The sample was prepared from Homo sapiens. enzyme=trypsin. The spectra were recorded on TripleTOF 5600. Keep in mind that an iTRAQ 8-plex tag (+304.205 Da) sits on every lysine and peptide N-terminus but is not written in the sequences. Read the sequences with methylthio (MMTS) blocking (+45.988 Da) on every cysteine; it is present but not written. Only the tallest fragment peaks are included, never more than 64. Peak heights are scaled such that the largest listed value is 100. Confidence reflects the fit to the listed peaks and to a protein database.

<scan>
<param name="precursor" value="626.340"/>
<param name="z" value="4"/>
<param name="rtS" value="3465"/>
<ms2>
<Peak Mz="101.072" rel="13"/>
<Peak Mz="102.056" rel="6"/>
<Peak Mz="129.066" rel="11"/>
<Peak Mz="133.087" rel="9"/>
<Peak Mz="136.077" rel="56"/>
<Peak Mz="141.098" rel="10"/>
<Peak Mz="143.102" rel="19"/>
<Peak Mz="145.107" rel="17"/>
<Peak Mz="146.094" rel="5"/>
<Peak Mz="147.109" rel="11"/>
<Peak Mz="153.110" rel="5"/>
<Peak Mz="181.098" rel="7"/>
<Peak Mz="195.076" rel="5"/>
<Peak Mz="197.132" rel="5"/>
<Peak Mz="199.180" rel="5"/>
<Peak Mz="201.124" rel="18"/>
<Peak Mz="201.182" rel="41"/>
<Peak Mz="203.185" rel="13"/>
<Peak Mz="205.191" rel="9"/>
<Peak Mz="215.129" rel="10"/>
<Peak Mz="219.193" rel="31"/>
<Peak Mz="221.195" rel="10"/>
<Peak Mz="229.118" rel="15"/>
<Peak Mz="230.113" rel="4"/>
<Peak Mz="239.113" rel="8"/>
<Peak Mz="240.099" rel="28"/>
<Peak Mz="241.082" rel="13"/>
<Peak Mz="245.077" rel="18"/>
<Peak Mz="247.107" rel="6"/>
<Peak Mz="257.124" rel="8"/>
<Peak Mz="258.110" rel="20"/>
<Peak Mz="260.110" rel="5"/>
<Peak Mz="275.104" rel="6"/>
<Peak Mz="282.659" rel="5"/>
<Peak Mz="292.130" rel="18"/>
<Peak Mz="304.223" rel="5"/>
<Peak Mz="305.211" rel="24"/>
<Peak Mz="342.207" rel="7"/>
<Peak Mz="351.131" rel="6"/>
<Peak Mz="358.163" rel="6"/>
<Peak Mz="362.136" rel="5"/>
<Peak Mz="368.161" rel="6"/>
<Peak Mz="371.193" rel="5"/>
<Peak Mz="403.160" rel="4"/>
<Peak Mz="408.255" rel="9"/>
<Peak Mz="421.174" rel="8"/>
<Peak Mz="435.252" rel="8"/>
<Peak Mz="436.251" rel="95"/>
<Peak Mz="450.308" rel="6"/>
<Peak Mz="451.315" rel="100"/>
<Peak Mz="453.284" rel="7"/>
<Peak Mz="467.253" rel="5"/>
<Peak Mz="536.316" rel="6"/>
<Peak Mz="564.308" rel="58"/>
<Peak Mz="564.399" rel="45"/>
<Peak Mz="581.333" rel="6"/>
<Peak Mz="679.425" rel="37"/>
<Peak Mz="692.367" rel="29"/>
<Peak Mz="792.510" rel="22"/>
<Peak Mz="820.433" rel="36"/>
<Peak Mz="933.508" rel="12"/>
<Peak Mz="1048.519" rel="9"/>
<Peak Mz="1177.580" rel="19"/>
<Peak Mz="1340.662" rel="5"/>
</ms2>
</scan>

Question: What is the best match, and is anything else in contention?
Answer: MQQQLDEYQELLDIK
Match confidence: confident
Close rivals: none found

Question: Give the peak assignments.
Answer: 102.056 immonium E, 136.077 immonium Y, 201.124 int(LD-CO), 229.118 int(LD), 245.077 int(DE), 257.124 int(QQ), 292.130 int(YQ), 305.211 cleaved tag, 371.193 int(QEL), 408.255 a1+, 436.251 b1+, 451.315 y1+, 536.316 a2+, 564.308 b2+, 564.399 y2+, 679.425 y3+, 692.367 b3+, 792.510 y4+, 933.508 b5+, 1177.580 b7+

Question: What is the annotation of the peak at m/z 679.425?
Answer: The ion at m/z 679.425 is y3+, corresponding to the last 3 residues (DIK), charge 1+.

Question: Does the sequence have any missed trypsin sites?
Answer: The peptide contains none.

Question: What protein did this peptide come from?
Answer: Prelamin-A/C (LMNA, P02545), residues 352 to 366.

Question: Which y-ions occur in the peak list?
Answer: y1, y2, y3 and y4.